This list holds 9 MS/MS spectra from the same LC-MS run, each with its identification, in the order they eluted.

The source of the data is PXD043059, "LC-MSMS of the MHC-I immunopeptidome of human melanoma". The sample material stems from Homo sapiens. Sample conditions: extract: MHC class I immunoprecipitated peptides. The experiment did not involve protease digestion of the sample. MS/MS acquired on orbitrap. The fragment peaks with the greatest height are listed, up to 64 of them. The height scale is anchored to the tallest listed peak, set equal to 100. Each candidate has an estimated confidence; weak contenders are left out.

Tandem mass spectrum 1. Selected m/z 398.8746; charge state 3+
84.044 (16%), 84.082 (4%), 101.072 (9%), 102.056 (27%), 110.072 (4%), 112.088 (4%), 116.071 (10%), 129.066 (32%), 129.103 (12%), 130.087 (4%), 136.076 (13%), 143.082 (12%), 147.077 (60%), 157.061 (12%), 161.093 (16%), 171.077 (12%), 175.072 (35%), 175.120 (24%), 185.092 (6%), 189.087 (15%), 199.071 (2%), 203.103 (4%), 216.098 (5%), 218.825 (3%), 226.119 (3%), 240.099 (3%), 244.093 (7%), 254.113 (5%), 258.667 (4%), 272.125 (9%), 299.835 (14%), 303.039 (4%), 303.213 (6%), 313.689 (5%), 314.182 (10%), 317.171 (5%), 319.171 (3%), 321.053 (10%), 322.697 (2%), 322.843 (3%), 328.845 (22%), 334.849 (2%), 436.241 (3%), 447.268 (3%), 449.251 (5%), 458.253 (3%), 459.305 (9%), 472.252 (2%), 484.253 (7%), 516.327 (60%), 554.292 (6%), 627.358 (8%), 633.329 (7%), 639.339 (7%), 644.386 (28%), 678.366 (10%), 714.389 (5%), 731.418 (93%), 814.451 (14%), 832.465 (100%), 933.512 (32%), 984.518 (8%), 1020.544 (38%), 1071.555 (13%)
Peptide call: SSSTTSQGGVKR [0.99]
Calculated mass: 1193.6000 Da; Precursor error: +1.6 ppm; Source protein: Negative elongation factor E (NELFE, P18615); Species: Homo sapiens
Marked peaks:
175.120: y1
303.213: y2
459.305: y4
516.327: y5
258.667: y5++
644.386: y6
322.697: y6++
731.418: y7
832.465: y8
933.512: y9
1020.544: y10
554.292: y11++
175.072: b2
627.358: y6-NH3
314.182: y6-NH3++
714.389: y7-NH3
814.451: y8-H2O
458.253: y9-H2O++
157.061: b2-H2O
244.093: b3-H2O
147.077: a2
161.093: internal ST-CO
171.077: internal ST-H2O
185.092: internal TT-H2O
189.087: internal ST
203.103: internal TT
216.098: internal SQ
84.044: imm. Q-NH3
84.082: imm. K-NH3
101.072: imm. Q
112.088: imm. R-NH3

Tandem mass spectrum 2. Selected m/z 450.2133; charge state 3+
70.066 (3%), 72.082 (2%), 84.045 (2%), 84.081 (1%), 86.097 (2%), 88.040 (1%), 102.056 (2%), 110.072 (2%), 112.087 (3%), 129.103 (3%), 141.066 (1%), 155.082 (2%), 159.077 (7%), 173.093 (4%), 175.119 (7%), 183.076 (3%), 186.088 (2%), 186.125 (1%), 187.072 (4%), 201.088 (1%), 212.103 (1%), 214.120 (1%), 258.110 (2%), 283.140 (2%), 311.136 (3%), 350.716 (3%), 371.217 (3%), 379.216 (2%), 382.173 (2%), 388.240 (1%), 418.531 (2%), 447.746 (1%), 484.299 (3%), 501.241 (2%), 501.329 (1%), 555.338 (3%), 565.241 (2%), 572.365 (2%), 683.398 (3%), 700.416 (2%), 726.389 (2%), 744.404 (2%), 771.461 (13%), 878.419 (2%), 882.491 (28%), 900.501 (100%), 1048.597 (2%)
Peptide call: DAANVNAKDM[Oxidation]AGR [0.90]
Calculated mass: 1347.6201 Da; Precursor error: -1.5 ppm; Source protein: Poly [ADP-ribose] polymerase tankyrase-1 (TNKS, O95271); Species: Homo sapiens
Marked peaks:
175.119: y1
565.241: y5
878.419: y8
187.072: b2
258.110: b3
501.241: y5-CH4SO
88.040: a1
159.077: a2
72.082: imm. V
84.081: imm. K-NH3
112.087: imm. R-NH3

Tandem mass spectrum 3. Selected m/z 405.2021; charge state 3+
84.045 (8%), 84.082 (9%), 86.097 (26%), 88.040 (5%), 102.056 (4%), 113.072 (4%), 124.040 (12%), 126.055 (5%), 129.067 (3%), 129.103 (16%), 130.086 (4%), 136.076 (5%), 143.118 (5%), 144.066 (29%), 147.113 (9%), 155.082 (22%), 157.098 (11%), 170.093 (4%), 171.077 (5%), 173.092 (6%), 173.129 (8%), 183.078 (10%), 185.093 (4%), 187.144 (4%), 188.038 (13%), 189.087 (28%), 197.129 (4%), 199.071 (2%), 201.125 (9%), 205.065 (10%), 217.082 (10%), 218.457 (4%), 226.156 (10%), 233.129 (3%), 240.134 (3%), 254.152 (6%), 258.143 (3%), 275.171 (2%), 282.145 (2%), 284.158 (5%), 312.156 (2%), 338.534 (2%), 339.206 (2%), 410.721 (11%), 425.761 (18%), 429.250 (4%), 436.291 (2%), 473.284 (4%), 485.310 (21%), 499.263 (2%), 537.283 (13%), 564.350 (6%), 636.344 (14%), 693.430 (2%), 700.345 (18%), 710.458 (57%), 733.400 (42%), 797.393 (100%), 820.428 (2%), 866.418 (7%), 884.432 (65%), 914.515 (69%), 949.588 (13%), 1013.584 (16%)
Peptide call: DTISPYSRM[Oxidation]K [0.99]
Calculated mass: 1212.5809 Da; Precursor error: +3.0 ppm; Source protein: Sphingolipid delta(4)-desaturase DES1 (DEGS1, O15121); Species: Homo sapiens
Marked peaks:
147.113: y1
537.283: y4
700.345: y5
797.393: y6
884.432: y7
499.263: y8++
217.082: b2
129.103: y1-H2O
130.086: y1-NH3
473.284: y4-CH4SO
636.344: y5-CH4SO
733.400: y6-CH4SO
820.428: y7-CH4SO
866.418: y7-H2O
199.071: b2-H2O
312.156: b3-H2O
88.040: a1
189.087: a2
84.082: imm. K-NH3
86.097: imm. L/I
136.076: imm. Y
Likely co-fragmented peptide: EAVGM[Oxidation]PKPLQK [z=3] - y2 275.171, y4 485.310, y6 710.458, y8 914.515, y9 1013.584

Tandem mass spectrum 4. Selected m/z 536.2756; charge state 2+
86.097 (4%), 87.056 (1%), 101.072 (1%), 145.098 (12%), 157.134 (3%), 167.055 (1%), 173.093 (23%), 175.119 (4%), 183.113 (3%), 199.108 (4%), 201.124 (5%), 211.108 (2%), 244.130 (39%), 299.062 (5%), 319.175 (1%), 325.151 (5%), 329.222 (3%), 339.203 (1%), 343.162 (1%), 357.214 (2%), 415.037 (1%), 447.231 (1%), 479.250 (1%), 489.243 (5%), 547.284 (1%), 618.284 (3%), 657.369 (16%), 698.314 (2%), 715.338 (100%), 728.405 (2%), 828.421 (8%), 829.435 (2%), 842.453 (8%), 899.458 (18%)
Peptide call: TAALPENAER [0.99]
Calculated mass: 1070.5356 Da; Precursor error: +0.9 ppm; Source protein: Tyrosine-protein phosphatase non-receptor type 14 (PTPN14, Q15678); Species: Homo sapiens
Marked peaks:
175.119: y1
489.243: y4
618.284: y5
715.338: y6
828.421: y7
899.458: y8
173.093: b2
244.130: b3
357.214: b4
698.314: y6-NH3
339.203: b4-H2O
145.098: a2
86.097: imm. L/I
87.056: imm. N
Likely co-fragmented peptide: EVNAPIQGSR [z=2] - y3 319.175, b3 343.162, y4 447.231, y6 657.369, y7 728.405, y8 842.453

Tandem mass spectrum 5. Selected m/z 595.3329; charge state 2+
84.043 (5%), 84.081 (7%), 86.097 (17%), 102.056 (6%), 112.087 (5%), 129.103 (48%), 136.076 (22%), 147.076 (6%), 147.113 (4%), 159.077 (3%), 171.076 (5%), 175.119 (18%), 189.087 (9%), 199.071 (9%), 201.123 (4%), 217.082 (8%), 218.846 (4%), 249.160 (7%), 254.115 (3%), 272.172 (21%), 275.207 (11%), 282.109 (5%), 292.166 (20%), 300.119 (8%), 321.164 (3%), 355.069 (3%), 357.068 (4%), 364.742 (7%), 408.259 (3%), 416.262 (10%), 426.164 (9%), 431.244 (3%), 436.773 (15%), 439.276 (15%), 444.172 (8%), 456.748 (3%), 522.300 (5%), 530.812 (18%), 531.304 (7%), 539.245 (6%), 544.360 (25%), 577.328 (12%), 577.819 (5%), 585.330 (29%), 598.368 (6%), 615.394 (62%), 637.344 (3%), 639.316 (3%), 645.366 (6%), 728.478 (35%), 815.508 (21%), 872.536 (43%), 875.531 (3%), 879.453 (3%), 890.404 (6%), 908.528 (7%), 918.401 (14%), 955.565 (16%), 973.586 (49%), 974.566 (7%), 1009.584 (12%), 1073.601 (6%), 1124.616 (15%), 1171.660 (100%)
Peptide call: ESTGSIAKRLQ [0.99]
Calculated mass: 1188.6463 Da; Precursor error: +4.2 ppm; Source protein: Fructose-bisphosphate aldolase A (ALDOA, P04075); Species: Homo sapiens
Marked peaks:
147.076: y1
416.262: y3
544.360: y4
615.394: y5
728.478: y6
364.742: y6++
815.508: y7
408.259: y7++
872.536: y8
436.773: y8++
973.586: y9
530.812: y10++
217.082: b2
522.300: b10++
598.368: y5-NH3
955.565: y9-H2O
199.071: b2-H2O
300.119: b3-H2O
444.172: b5-H2O
456.748: b9-H2O++
102.056: a1
189.087: a2
159.077: internal TG
201.123: internal SI
84.043: imm. E-H2O
84.081: imm. K-NH3
86.097: imm. L/I
112.087: imm. R-NH3

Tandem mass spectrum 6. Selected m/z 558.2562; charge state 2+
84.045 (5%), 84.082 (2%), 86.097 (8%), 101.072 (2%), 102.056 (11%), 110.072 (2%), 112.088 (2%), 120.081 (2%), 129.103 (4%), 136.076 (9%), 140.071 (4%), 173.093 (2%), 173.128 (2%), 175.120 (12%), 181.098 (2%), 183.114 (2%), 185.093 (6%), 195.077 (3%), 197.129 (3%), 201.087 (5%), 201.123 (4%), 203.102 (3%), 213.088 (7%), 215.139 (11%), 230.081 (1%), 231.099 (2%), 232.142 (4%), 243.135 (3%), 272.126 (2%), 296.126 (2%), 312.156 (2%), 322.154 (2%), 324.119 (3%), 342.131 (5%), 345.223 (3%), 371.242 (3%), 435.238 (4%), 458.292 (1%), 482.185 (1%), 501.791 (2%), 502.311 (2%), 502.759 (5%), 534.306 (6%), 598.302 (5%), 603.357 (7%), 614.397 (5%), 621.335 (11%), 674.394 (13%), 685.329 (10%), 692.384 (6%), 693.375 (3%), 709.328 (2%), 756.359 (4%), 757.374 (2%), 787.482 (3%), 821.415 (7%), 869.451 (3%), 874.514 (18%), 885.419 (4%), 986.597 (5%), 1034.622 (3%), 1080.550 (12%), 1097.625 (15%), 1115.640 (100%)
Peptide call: ETEASYIM[Oxidation]R [0.99]
Calculated mass: 1114.4965 Da; Precursor error: +1.2 ppm; Source protein: Ribosomal protein S6 kinase alpha-5 (RPS6KA5, O75582); Species: Homo sapiens
Marked peaks:
175.120: y1
322.154: y2
435.238: y3
598.302: y4
685.329: y5
756.359: y6
885.419: y7
231.099: b2
371.242: y3-CH4SO
534.306: y4-CH4SO
621.335: y5-CH4SO
821.415: y7-CH4SO
213.088: b2-H2O
342.131: b3-H2O
102.056: a1
203.102: a2
84.045: imm. E-H2O
86.097: imm. L/I
112.088: imm. R-NH3
136.076: imm. Y

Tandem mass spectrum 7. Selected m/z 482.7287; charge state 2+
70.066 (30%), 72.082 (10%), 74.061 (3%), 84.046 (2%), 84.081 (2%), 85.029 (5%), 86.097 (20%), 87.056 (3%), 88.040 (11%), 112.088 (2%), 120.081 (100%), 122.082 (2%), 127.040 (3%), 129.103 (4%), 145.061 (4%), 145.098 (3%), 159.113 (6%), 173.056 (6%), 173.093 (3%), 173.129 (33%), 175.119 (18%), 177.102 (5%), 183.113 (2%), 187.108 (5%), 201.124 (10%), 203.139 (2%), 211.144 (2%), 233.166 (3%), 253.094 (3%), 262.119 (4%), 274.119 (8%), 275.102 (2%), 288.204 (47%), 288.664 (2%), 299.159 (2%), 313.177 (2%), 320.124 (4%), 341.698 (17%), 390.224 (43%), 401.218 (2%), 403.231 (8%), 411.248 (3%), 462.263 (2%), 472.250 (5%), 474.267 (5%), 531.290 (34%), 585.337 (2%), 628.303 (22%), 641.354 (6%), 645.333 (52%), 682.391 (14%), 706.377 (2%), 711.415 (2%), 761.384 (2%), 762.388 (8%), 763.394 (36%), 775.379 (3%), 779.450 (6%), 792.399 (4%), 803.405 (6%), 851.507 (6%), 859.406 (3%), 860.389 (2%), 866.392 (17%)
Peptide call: DGFNGADLR [0.99]
Calculated mass: 963.4410 Da; Precursor error: +1.9 ppm; Source protein: 26S proteasome regulatory subunit 10B (PSMC6, P62333); Species: Homo sapiens
Marked peaks:
175.119: y1
288.204: y2
403.231: y3
474.267: y4
531.290: y5
645.333: y6
792.399: y7
173.056: b2
320.124: b3
628.303: y6-NH3
775.379: y7-NH3
88.040: a1
145.061: a2
262.119: internal FN
86.097: imm. L/I
87.056: imm. N
112.088: imm. R-NH3
120.081: imm. F

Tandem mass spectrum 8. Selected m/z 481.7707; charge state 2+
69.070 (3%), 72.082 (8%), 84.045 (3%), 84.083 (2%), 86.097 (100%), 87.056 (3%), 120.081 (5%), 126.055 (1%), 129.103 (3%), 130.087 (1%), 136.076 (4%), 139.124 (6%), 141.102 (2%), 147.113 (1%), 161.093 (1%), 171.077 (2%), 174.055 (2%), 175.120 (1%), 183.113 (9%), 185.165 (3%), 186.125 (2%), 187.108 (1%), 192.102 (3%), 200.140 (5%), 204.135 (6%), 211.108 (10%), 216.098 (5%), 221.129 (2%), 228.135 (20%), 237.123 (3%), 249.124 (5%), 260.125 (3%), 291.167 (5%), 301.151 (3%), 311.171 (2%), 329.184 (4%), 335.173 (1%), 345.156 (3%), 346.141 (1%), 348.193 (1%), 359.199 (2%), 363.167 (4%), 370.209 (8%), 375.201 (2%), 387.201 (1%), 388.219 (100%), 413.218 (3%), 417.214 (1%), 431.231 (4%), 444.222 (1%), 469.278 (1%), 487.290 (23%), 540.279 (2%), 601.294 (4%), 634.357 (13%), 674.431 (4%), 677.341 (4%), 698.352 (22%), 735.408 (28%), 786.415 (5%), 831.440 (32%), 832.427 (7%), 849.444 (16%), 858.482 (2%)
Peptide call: INTFVPSGK [0.99]
Calculated mass: 961.5233 Da; Precursor error: +3.7 ppm; Source protein: Acid ceramidase (ASAH1, Q13510); Species: Homo sapiens
Marked peaks:
147.113: y1
204.135: y2
291.167: y3
388.219: y4
487.290: y5
634.357: y6
735.408: y7
849.444: y8
228.135: b2
329.184: b3
129.103: y1-H2O
130.087: y1-NH3
186.125: y2-H2O
187.108: y2-NH3
370.209: y4-H2O
469.278: y5-H2O
359.199: y7-H2O++
831.440: y8-H2O
832.427: y8-NH3
211.108: b2-NH3
311.171: b3-H2O
200.140: a2
216.098: internal NT
221.129: internal TF-CO
249.124: internal TF
345.156: internal NTF-H2O
348.193: internal TFV
363.167: internal NTF
431.231: internal FVPS
72.082: imm. V
86.097: imm. L/I
87.056: imm. N
120.081: imm. F

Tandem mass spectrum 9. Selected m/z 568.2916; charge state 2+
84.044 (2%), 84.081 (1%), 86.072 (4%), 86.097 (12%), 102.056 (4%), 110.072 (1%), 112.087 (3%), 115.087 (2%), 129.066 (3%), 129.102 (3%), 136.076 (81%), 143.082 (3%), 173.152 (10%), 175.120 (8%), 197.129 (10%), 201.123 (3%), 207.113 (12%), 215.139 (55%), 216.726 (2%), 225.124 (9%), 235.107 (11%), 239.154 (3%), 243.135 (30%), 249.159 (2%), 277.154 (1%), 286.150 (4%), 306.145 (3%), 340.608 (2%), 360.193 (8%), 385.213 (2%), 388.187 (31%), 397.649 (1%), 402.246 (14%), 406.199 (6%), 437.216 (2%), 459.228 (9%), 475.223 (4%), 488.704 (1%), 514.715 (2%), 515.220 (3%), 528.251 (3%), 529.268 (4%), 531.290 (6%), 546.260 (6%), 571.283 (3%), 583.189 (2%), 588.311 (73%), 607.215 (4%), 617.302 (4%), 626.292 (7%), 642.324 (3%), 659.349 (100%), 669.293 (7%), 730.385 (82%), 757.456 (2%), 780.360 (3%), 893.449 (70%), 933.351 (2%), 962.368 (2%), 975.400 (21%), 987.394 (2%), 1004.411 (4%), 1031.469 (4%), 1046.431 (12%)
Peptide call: ELYAAGENRL [0.99]
Calculated mass: 1134.5669 Da; Precursor error: +1.5 ppm; Source protein: Annexin A11 (ANXA11, P50995); Species: Homo sapiens
Marked peaks:
402.246: y3
531.290: y4
588.311: y5
659.349: y6
730.385: y7
893.449: y8
243.135: b2
406.199: b3
571.283: y5-NH3
642.324: y6-NH3
225.124: b2-H2O
388.187: b3-H2O
459.228: b4-H2O
102.056: a1
215.139: a2
115.087: internal AA-CO
129.066: internal AG
143.082: internal AA
207.113: internal YA-CO
235.107: internal YA
249.159: internal LY-CO
277.154: internal LY
306.145: internal YAA
84.044: imm. E-H2O
86.097: imm. L/I
112.087: imm. R-NH3
136.076: imm. Y